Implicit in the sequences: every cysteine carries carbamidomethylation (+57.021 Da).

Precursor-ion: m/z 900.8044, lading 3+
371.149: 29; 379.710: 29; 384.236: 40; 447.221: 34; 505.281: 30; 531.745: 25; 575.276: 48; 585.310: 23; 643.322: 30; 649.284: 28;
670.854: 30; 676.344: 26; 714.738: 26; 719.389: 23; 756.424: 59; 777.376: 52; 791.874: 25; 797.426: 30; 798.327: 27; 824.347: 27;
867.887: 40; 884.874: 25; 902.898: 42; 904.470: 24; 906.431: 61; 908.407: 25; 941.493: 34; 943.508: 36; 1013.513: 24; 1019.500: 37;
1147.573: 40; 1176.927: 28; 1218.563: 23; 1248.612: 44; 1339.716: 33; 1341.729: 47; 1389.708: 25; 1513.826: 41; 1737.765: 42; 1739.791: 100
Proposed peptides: {"RVQQMIGQIDGLITQLETTQQDGK": "99%"}
Mods: none | Formula: C113H194N34O40S | Precursor error: +0.1 ppm | Intensity explained: 36% | Bond coverage: 12 of 23 | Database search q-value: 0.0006 | Protein: Mitochondrial proton/calcium exchanger protein (Letm1, Q9Z2I0)
Peak identities: y4 (447.221), y5 (575.276), y7 (777.376), y8 (906.431), y9 (1019.500), y10 (1147.573), y11 (1248.612), b3 (384.236), b6 (756.424), b8 (941.493), b10++ (585.310), b12 (1339.716)

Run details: Sample source (organism): Mus musculus. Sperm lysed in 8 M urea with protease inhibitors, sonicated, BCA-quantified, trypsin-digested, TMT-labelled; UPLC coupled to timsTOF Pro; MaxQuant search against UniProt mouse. Sample conditions: material: sperm from caudal epididymis; time: 8 weeks old; multiplexed genotypes: Tmem232 knockout and wild type. Digestion protease: trypsin. The experiment used timsTOF Pro as its mass spectrometer. These are deconvoluted peaks, so an ion of higher charge, the precursor included, can appear at its 1+ m/z.